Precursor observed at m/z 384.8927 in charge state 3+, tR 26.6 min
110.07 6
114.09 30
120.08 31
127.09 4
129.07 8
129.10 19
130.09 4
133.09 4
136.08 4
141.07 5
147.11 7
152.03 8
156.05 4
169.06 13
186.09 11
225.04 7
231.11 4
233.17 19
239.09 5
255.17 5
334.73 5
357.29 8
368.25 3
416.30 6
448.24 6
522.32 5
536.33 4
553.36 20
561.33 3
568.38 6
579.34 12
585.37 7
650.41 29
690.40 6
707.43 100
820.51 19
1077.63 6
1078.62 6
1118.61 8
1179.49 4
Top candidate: GQFIGPHRIK (prob. 99%)
Calculated monoisotopic mass: 1151.6564 Da
Intensity explained: 62%
Bond coverage: 7 of 9
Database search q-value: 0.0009
From protein: Thioredoxin reductase 1, cytoplasmic (TXNRD1, Q16881)
Protein positions: 282-291
Organism: Homo sapiens
Measured neutral mass: 1151.656 Da
Residues the ladder does not order: G1-Q2, R8-I9
Fragment assignments:
| m/z | ion |
|---|---|
| 110.07 | immonium H |
| 120.08 | immonium F |
| 129.10 | y1-H2O |
| 130.09 | y1-NH3 |
| 147.11 | y1 |
| 169.06 | b2-NH3 |
| 186.09 | b2 |
| 416.30 | y3 |
| 448.24 | internal GPHR |
| 536.33 | y4-NH3 |
| 553.36 | y4 |
| 650.41 | y5 |
| 690.40 | y6-NH3 |
| 707.43 | y6 |
| 820.51 | y7 |
| 1078.62 | y9-NH3 |

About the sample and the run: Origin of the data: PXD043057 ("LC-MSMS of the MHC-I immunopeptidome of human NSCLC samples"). The sample comes from Homo sapiens. Conditions of this sample: material: lung tumor tissue; clinical group: non-small cell lung carcinoma; extract: MHC class I immunoprecipitation (W6/32), eluted peptides. Proteolytic digestion was not part of the sample preparation. Instrument: orbitrap.